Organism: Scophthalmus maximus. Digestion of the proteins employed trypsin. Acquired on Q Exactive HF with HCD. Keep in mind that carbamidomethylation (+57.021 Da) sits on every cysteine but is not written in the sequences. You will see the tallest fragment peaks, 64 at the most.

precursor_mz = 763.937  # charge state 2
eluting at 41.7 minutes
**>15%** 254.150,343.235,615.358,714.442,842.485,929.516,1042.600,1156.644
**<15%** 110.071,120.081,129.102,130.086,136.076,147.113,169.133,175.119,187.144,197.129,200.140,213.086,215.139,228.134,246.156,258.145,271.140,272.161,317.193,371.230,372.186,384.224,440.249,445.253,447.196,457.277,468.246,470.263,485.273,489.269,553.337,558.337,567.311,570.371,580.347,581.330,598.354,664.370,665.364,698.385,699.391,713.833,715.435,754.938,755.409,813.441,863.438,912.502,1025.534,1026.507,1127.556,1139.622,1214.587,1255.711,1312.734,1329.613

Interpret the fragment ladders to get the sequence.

Taking the precursor at m/z 763.937 with its charge of 2+, we get a neutral mass of 1525.859 Da.

y ions read from the C-terminal end; the starting point is water plus a proton (19.018):
y1 175.119: +156.101 = R
y2 246.156: +71.037 = A
y3 317.193: +71.037 = A
y4 445.253: +128.060 = Q
y5 558.337: +113.084 = L/I
y6 615.358: +57.021 = G
y8 842.485: +227.127 = possibly A + R, or L/I + N, or Q + V (order not shown)
y9 929.516: +87.031 = S
y10 1042.600: +113.084 = L/I
y11 1156.644: +114.044 = N
y12 1255.711: +99.067 = V
y13 1312.734: +57.023 = G
The gap from the last y ion to the whole peptide (MH+) is 214.13, which corresponds to possibly L/I + T (order not shown)

b ions in order from the N-terminus, measured from a proton (1.007):
b2 215.139: +214.132 = possibly L/I + T (order not shown)
b3 272.161: +57.022 = G
b4 371.230: +99.069 = V
b5 485.273: +114.043 = N
b6 598.354: +113.081 = L/I
b8 813.441: +215.087 = possibly N + T, or Q + S (order not shown)

Given the precursor mass, the b ion at 813.441 and the y ion at 842.485 break bonds that are 128.05 apart: Q
Given the precursor mass, the b ion at 813.441 and the y ion at 615.358 break bonds that are 99.08 apart: V

Sequence with mass gaps: [214.132]GVNLSQVGLQAAR. Read L as L or I.

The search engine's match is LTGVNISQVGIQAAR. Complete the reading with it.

Gap 214.132 -> LT (214.132)
Its calculated mass is 1525.858 Da, and the precursor gives 1525.859.

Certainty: 0.99
Ions assigned: y1 at 175.119 | a2 at 187.144 | b2-18 at 197.129 | int(NI-28) at 200.140 | b2 at 215.139 | int(NI) at 228.134 | y2 at 246.156 | b3-18 at 254.150 | int(TGV) at 258.145 | int(GVN) at 271.140 | b3 at 272.161 | y3 at 317.193 | a4 at 343.235 | b4 at 371.230 | int(TGVN) at 372.186 | int(GVNI) at 384.224 | y4 at 445.253 | a5 at 457.277 | b5-17 at 468.246 | b5 at 485.273 | y5 at 558.337 | b6-18 at 580.347 | b6-17 at 581.330 | b6 at 598.354 | y6 at 615.358 | y14-18^2 at 698.385 | parent-18^2 at 754.938 | b8 at 813.441 | y8 at 842.485 | y9 at 929.516 | y10 at 1042.600 | y11-17 at 1139.622 | y11 at 1156.644 | y12 at 1255.711 | y13 at 1312.734